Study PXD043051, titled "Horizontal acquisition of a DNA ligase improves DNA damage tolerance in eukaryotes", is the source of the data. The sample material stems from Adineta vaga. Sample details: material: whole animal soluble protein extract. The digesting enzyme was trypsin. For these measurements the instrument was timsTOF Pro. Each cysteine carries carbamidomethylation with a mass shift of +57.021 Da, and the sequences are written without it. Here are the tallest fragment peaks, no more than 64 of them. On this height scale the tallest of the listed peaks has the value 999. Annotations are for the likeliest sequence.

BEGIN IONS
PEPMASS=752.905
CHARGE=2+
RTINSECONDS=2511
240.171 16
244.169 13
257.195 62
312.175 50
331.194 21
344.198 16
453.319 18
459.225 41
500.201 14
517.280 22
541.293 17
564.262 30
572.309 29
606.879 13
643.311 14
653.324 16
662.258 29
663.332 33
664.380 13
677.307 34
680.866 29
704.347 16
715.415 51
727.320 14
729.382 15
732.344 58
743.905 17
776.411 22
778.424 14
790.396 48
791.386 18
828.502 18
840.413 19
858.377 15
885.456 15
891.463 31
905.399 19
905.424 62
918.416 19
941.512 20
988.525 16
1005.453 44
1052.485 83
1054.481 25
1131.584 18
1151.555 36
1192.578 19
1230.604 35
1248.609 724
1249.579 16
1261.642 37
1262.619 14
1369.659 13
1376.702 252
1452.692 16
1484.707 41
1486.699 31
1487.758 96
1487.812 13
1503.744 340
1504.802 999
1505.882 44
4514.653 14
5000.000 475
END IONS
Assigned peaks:
b2-NH3: 240.171
y2: 244.169
b2: 257.195
y3: 331.194
internal PVF: 344.198
b4: 453.319
internal PVFD: 459.225
y4: 517.280
internal PVFDI: 572.309
y5: 677.307
b6: 715.415
internal PVFDIC: 732.344
parent-H2O^2: 743.905
y6: 790.396
b7: 828.502
y7: 905.424
b8: 988.525
y8: 1052.485
y9: 1151.555
y10-H2O: 1230.604
y10: 1248.609
b10: 1261.642
y11: 1376.702
parent: 1504.802
Candidates:
1. KKPVFDICWSPK	99%
Molecular formula: C71H109N17O17S; Calculated monoisotopic mass: 1503.7908 Da; Backbone bonds with an ion: 10 of 11; Order not shown by the fragments: P11-K12